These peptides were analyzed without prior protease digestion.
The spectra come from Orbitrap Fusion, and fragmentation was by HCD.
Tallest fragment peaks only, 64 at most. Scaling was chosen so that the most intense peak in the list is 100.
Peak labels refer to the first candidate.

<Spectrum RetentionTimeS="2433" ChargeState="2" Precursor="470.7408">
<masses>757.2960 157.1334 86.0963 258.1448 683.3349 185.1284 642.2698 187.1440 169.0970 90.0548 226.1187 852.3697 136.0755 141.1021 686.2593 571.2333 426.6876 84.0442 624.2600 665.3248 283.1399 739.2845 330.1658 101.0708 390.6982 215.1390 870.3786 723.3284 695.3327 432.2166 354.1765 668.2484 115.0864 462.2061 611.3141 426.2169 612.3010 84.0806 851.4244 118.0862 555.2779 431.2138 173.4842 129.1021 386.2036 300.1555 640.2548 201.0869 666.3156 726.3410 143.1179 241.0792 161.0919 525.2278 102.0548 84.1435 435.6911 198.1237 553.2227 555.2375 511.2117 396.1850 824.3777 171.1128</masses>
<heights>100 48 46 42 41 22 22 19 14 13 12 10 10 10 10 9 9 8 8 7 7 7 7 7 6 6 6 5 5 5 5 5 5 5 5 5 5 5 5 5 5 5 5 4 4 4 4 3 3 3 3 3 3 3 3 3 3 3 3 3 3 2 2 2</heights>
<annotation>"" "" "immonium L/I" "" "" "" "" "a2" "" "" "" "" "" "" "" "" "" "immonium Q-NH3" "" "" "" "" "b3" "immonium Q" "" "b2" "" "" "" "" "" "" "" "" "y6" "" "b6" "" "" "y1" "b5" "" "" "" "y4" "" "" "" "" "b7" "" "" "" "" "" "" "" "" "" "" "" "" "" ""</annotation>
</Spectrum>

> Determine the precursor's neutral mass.
The expression (m/z − 1.00728) × 2 evaluates to 939.467 Da.

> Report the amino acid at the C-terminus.
The residue is valine (V).

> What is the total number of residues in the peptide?
A total of 9 residues.

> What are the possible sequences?
TIDPQGNPV, 99%

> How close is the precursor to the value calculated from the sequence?
The m/z should be 470.7404 in theory, so the error is +0.9 ppm.

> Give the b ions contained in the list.
b2, b3, b5, b6 and b7.

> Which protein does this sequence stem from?
Leucine-rich repeat-containing protein 49 (LRRC49, Q8IUZ0), residues 497 to 505.